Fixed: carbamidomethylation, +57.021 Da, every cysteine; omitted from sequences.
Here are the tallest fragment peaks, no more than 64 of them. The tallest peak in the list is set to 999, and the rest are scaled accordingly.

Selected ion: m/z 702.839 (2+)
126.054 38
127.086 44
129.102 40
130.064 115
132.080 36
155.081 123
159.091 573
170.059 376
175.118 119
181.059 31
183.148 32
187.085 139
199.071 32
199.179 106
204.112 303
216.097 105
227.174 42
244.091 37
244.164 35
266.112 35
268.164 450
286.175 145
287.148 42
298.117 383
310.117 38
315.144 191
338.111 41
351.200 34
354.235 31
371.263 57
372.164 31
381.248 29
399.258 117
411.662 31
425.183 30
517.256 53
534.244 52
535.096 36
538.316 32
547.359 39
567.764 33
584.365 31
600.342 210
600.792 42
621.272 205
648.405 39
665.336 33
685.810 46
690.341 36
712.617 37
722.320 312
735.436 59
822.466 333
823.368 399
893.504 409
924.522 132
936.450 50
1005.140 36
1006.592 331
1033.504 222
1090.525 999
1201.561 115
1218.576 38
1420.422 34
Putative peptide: WQGPLTTSAQCR 0.99
Mods: only the fixed ones | Elemental formula: C59H93N19O19S | Calculated monoisotopic mass: 1403.6616 Da | Protein: Acyl-coenzyme A diphosphatase SCS3 (SCS3, P53012) | Position in protein: 209-220 | Residues whose order the peaks leave open: A9-C11
Ion assignments: internal GP-CO at 127.086, internal GP at 155.081, immonium W at 159.091, y1 at 175.118, internal GPL at 268.164, a2 at 287.148, b2-NH3 at 298.117, b2 at 315.144, b3 at 372.164, y9^2+ at 517.256, y4 at 534.244, y11-H2O^2+ at 600.792, y5 at 621.272, b6-H2O at 665.336, y6 at 722.320, y7 at 823.368, y8 at 936.450, y9 at 1033.504, y10 at 1090.525, y11-NH3 at 1201.561, y11 at 1218.576

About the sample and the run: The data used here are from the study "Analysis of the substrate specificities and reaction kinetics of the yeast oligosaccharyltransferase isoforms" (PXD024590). The origin of the sample is Saccharomyces cerevisiae. Experimental condition: strain: BY4742 derivative; material: purified oligosaccharyltransferase complex; genotype: OST3 complex only (ost6 deletion, OST3 overexpression, OST4-1D4 tag); extract: tryptic peptides, EndoH deglycosylated. Peptides were generated by digestion with trypsin. Spectra from Q Exactive, fragmentation method HCD.